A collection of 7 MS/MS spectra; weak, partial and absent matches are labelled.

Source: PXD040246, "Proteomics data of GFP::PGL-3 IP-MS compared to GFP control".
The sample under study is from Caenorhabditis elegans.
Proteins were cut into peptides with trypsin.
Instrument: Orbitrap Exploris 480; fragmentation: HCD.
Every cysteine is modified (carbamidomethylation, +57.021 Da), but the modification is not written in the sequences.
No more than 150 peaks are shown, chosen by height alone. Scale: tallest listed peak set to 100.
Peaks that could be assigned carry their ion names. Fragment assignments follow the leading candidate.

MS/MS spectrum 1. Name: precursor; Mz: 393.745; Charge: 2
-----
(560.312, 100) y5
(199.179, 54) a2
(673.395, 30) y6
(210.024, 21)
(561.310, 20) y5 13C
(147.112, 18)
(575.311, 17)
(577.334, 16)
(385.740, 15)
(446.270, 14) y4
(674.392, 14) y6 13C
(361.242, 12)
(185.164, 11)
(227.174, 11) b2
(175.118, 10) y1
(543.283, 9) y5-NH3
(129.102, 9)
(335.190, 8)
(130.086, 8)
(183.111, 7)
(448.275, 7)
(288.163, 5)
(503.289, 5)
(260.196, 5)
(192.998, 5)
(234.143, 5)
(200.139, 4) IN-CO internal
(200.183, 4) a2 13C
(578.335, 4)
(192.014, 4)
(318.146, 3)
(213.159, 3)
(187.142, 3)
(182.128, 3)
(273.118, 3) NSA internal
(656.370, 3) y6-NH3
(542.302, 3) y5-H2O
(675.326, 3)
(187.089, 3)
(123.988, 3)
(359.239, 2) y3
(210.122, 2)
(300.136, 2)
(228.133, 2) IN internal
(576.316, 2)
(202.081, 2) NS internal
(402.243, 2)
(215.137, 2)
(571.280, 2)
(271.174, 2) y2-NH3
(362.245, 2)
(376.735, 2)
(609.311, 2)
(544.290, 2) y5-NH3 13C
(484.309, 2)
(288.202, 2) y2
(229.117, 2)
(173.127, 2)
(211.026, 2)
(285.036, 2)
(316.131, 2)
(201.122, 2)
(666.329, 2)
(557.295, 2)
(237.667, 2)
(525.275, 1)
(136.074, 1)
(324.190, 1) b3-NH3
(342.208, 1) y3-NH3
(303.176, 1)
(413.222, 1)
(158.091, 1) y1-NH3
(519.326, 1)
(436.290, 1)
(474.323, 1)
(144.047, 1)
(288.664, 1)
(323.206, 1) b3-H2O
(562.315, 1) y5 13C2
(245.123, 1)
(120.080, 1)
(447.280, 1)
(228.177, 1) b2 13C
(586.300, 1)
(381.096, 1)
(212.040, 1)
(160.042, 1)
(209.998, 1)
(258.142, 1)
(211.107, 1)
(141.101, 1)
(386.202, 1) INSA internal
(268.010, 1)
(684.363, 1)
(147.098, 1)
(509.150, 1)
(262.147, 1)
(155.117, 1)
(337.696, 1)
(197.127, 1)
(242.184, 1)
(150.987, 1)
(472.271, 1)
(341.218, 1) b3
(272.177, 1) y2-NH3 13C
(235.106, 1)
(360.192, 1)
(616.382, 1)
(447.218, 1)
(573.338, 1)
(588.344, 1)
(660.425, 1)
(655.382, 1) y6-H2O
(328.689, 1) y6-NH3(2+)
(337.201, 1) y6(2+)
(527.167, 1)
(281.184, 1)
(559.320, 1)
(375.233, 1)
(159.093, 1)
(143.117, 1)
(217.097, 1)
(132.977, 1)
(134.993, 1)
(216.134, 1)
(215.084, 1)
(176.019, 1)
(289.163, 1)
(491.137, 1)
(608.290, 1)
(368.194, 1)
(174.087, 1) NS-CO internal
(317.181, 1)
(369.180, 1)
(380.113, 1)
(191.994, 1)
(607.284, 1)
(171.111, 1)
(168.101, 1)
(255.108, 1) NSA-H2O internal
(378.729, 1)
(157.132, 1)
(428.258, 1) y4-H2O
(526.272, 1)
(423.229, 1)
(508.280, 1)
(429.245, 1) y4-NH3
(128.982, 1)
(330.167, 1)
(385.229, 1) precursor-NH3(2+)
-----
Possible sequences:
- IINSALR: 70%
- ILNSALR: 30%
These differ only by I and L, which have the same mass.

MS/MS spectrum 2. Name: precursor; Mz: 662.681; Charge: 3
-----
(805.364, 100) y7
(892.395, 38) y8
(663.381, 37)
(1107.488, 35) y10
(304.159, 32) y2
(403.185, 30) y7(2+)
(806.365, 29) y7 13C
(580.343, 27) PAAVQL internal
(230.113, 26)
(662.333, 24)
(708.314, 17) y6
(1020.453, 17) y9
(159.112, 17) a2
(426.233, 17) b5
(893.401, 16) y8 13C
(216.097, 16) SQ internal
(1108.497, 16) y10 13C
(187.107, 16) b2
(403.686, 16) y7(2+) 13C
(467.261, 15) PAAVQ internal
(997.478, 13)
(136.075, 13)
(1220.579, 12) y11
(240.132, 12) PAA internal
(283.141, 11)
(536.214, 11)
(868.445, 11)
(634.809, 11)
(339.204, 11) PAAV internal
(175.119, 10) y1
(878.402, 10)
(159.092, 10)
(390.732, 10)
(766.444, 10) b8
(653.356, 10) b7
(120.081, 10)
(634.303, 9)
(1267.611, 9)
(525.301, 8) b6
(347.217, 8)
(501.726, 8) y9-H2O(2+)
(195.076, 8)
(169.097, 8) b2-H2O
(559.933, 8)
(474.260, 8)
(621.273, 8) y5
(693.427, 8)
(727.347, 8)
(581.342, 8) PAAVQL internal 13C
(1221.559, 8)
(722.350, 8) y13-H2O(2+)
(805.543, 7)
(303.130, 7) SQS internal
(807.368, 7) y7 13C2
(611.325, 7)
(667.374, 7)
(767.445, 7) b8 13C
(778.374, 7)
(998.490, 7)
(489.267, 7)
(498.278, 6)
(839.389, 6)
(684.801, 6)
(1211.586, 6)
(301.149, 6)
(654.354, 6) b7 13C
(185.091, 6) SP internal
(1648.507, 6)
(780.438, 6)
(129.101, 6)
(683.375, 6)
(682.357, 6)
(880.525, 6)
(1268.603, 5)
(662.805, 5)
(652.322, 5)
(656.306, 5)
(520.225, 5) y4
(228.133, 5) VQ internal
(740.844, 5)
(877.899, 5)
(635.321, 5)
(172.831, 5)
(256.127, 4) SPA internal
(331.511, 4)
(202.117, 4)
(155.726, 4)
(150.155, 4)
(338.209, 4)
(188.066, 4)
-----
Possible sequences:
- VSPAAVQLLSQSPSTTDER: 90%
Taxon: Caenorhabditis elegans

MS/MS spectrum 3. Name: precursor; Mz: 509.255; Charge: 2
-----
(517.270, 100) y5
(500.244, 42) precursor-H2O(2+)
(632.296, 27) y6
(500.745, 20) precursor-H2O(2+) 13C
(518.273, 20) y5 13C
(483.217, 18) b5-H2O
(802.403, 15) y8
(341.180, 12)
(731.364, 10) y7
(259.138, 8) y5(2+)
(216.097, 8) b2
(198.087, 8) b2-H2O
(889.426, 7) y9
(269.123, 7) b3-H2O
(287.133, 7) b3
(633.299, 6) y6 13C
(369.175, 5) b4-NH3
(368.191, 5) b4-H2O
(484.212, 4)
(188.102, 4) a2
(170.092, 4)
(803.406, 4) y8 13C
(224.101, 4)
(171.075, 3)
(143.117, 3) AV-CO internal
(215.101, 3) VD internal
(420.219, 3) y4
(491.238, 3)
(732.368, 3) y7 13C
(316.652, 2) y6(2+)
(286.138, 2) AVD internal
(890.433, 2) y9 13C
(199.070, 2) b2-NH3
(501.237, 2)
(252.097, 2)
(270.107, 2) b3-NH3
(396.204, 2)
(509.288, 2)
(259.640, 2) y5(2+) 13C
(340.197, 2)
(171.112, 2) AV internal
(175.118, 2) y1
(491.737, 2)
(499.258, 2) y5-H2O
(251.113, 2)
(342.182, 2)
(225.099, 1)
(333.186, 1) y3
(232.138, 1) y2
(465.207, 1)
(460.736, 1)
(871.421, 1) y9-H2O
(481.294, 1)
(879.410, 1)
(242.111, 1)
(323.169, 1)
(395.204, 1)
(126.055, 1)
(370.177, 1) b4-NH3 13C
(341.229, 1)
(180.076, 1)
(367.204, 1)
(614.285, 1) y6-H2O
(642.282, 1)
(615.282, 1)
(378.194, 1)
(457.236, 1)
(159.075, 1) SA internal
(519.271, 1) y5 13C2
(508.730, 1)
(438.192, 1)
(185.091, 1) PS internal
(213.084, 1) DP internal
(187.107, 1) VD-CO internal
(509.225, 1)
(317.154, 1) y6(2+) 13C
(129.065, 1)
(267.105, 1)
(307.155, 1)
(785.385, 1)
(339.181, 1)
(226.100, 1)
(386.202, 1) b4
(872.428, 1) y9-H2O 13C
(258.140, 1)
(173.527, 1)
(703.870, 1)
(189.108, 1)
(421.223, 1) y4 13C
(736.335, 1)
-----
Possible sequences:
- QSAVDPSTGR: 90%
Taxon: Caenorhabditis elegans

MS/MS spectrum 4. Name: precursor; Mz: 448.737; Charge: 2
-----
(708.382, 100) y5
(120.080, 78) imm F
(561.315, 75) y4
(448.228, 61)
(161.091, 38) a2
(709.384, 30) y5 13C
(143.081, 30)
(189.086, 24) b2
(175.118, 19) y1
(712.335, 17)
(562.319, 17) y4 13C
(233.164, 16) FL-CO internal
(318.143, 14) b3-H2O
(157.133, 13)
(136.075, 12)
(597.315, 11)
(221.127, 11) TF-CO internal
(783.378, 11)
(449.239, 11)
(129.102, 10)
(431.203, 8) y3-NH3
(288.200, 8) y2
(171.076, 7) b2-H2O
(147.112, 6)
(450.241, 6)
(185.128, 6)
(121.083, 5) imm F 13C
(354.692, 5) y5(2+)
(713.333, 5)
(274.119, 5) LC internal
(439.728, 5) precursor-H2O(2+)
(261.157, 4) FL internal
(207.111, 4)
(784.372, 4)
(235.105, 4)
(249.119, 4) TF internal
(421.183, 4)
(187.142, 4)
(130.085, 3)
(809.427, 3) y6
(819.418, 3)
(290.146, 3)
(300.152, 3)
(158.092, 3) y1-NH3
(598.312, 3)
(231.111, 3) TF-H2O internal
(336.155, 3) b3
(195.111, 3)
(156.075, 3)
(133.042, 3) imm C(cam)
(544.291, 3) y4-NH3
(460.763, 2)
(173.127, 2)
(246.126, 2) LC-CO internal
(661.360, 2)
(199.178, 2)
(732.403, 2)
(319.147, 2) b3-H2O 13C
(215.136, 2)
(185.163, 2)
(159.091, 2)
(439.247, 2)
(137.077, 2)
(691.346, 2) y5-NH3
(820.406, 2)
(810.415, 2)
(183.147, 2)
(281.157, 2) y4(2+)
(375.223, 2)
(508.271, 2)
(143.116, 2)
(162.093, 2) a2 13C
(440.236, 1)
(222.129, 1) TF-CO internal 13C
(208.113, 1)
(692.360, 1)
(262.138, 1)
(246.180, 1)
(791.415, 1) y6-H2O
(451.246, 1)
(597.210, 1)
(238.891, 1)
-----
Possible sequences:
- STFLCLR: 95%
Taxon: Caenorhabditis elegans

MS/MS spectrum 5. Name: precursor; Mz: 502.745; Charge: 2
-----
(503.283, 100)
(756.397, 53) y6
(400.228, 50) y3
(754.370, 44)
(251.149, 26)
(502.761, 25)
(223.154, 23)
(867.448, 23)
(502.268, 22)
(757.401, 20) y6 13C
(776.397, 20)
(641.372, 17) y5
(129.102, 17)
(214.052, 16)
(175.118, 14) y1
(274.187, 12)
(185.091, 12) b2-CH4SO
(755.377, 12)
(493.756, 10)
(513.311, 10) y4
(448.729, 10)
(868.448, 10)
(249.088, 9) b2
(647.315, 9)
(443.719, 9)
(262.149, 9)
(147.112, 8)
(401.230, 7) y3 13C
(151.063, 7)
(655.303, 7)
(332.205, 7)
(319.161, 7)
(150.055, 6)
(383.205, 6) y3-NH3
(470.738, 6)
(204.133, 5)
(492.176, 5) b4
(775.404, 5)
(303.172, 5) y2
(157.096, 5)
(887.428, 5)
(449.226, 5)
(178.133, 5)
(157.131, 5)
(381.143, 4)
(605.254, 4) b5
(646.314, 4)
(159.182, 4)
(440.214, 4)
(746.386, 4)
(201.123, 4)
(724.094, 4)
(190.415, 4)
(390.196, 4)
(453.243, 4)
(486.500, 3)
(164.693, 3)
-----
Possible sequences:
- TM[+15.9949]DQLPQR: 99%
Taxon: Caenorhabditis elegans

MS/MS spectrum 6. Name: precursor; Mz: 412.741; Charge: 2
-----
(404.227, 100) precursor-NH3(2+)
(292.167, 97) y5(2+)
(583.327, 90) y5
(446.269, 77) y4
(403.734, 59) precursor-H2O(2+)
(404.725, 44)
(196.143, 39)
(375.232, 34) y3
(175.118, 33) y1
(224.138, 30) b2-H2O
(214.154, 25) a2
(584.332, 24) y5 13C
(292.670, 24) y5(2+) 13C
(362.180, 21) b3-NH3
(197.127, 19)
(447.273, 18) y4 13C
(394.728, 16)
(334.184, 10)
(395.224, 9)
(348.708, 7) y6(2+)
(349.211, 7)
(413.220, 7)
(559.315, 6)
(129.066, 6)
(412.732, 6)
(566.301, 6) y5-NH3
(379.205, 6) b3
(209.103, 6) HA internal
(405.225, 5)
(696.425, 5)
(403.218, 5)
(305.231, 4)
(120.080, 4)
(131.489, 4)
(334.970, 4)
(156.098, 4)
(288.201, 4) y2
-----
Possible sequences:
- QLHASIR: 99%
Taxon: Caenorhabditis elegans

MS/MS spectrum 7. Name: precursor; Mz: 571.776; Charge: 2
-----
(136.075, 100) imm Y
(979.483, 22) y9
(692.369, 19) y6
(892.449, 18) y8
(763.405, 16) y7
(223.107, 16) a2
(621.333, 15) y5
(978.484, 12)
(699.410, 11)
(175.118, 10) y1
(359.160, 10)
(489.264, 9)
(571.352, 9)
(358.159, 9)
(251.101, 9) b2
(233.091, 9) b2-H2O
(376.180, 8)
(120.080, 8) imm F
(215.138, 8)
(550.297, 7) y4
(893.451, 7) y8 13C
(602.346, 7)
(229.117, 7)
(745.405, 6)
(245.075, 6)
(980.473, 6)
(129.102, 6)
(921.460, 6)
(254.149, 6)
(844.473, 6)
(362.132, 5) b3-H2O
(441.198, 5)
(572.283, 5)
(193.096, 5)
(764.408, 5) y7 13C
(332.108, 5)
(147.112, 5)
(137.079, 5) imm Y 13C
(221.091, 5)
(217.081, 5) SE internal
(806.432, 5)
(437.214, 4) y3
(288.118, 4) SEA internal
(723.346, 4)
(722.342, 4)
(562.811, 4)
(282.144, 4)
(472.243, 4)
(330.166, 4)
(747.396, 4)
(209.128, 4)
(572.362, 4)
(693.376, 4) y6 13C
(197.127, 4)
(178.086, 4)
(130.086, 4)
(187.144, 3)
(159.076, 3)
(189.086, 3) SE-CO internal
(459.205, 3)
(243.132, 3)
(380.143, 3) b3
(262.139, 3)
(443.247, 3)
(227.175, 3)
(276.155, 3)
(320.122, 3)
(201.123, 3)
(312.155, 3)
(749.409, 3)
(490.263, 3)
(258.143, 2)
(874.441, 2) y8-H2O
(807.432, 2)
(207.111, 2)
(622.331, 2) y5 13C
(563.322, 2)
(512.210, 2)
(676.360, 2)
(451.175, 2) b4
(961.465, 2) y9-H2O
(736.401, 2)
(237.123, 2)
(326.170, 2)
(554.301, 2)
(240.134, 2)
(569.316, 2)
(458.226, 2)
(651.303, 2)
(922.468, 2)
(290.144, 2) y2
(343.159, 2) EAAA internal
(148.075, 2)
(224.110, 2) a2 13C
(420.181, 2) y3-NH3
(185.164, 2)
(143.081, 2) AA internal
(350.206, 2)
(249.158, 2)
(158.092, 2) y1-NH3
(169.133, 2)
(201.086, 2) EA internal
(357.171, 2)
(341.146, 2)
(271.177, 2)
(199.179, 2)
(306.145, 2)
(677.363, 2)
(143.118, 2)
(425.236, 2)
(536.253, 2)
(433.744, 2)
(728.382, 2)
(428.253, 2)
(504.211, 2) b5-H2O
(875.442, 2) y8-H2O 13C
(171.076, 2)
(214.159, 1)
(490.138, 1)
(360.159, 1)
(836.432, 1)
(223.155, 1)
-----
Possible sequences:
- YSEAAALFDR: 99%
Taxon: Caenorhabditis elegans